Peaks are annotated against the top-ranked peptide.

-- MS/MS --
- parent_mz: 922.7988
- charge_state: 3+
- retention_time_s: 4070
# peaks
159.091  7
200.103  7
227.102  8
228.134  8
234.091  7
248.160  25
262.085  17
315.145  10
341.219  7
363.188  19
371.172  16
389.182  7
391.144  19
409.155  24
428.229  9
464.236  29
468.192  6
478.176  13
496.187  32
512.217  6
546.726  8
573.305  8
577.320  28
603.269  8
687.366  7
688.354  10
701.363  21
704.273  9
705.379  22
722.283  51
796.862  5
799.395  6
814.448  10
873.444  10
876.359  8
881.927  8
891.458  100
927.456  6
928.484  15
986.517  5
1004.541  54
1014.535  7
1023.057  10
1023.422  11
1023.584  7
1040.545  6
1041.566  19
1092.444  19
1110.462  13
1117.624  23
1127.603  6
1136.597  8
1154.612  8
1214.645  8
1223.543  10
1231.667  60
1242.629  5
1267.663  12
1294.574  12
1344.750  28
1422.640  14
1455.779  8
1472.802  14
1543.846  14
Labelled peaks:
| m/z | ion |
|---|---|
| 159.091 | Imm-W |
| 200.103 | AQ internal |
| 227.102 | PE internal |
| 228.134 | LN internal |
| 234.091 | a2 |
| 248.160 | y2 |
| 262.085 | b2 |
| 315.145 | WQ internal |
| 341.219 | LNL internal |
| 363.188 | y3 |
| 389.182 | PGFS internal |
| 391.144 | b3-H2O |
| 409.155 | b3 |
| 428.229 | IWQ internal |
| 464.236 | y4 |
| 468.192 | a4 |
| 478.176 | b4-H2O |
| 496.187 | b4 |
| 573.305 | PGFSLA internal |
| 577.320 | y5 |
| 687.366 | y6-H2O |
| 688.354 | y6-NH3 |
| 704.273 | b6-H2O |
| 705.379 | y6 |
| 722.283 | b6 |
| 873.444 | y7-H2O |
| 876.359 | b8 |
| 891.458 | y7 |
| 1004.541 | y8 |
| 1014.535 | y18-NH3 2+ |
| 1023.057 | y18 2+ |
| 1023.422 | b9 |
| 1092.444 | b10-H2O |
| 1110.462 | b10 |
| 1117.624 | y9 |
| 1127.603 | y20-NH3 2+ |
| 1214.645 | y10-NH3 |
| 1223.543 | b11 |
| 1231.667 | y10 |
| 1294.574 | b12 |
| 1344.750 | y11 |
| 1422.640 | b13 |
| 1455.779 | y12-NH3 |
| 1472.802 | y12 |
| 1543.846 | y13 |
Proposed peptide: C[+71.0371]SFSPEPGFSLAQLNLIWQLTDTK
Match confidence: likely
Observed mass: 2765.375 Da

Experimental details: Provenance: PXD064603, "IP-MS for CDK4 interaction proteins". Sample source (organism): Homo sapiens. Conditions of this sample: strain: HEK-293T; material: cells; genotype: Flag empty vector; treatment: anti-Flag immunoprecipitation; time: 48 h after transfection; extract: Flag M2-agarose pull-down, SDS-PAGE. Protease for the digest: trypsin. Spectra were recorded on Orbitrap Fusion Lumos using HCD fragmentation.